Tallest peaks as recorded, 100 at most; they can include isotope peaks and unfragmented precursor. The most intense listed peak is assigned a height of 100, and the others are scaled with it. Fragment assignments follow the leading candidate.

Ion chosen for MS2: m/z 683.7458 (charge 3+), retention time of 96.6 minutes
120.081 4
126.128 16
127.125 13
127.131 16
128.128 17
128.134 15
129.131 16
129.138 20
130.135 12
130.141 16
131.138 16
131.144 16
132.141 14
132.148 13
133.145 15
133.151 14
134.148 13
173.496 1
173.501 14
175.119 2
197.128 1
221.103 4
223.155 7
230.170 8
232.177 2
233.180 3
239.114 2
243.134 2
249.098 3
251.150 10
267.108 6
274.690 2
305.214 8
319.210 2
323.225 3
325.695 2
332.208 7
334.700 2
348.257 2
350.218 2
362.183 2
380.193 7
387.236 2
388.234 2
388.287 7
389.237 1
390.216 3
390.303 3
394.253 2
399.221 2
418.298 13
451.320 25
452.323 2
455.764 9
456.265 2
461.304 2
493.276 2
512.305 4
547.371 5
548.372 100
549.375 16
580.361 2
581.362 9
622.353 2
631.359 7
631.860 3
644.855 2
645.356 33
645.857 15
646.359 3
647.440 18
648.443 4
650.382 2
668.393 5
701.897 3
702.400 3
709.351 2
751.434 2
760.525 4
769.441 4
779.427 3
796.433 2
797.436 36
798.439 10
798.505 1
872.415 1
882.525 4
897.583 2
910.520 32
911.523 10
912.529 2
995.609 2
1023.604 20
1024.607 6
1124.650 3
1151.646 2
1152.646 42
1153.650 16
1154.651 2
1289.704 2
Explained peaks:
- 548.372: y2
- 1152.646: b7
- 797.436: b4
- 645.356: b8++
- 910.520: b5
- 451.320: y1
- 1023.604: b6
- 129.138: tag reporter
- 647.440: y3
- 128.128: tag reporter
- 131.144: tag reporter
- 129.131: tag reporter
- 127.131: tag reporter
- 131.138: tag reporter
- 130.141: tag reporter
- 549.375: y2 M+1
- 1153.650: b7 M+1
- 126.128: tag reporter
- 128.134: tag reporter
- 133.145: tag reporter
- 645.857: b8++ M+1
- 133.151: tag reporter
- 132.141: tag reporter
- 127.125: tag reporter
- 132.148: tag reporter
- 134.148: tag reporter
- 418.298: b1
- 130.135: tag reporter
- 251.150: internal HL
- 911.523: b5 M+1
- 798.439: b4 M+1
- 581.362: b2
- 305.214: cleaved tag
- 223.155: internal HL-CO
- 380.193: internal LEH
- 1024.607: b6 M+1
- 267.108: internal EH
- 668.393: b3
- 760.525: y4
- 648.443: y3 M+1
- 882.525: a5
- 769.441: a4
- 1124.650: a7
- 249.098: internal EH-H2O
- 390.303: a1
- 701.897: b9++
- 702.400: b9++ M+1
- 779.427: b4-H2O
- 646.359: b8++ M+2
- 350.218: internal HLV
- 1289.704: b8
- 243.134: internal EL
- 452.323: y1 M+1
- 1154.651: b7 M+2
- 751.434: b10++
- 274.690: y2++
- 239.114: internal EH-CO
- 650.382: b3-H2O
- 493.276: internal LLEH
- 897.583: y5
- 362.183: internal LEH-H2O
- 912.529: b5 M+2
- 995.609: a6
- 197.128: internal VP
Candidates:
1) [+304.2071]-LYSELLEHLVPK[+304.2071] (99%)
Mods: a TMTpro tag on the N-terminus and a TMTpro tag on K12
Chemical formula: C84[13C]14H159N17[15N]4O25
Monoisotopic mass: 2048.2167 Da
Precursor error: -0.6 ppm
Bond coverage: 11 of 11
Protein: RCG37077, isoform CRA_b (Mtrf1, A6HTZ0)
Protein positions: 167-178
Precursor neutral mass: 2048.216 Da

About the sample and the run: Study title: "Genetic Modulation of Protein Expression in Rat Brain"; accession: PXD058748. organism=Rattus norvegicus. Sample details: material: whole brain. Protease for the digest: trypsin. Measured on Orbitrap Fusion (HCD).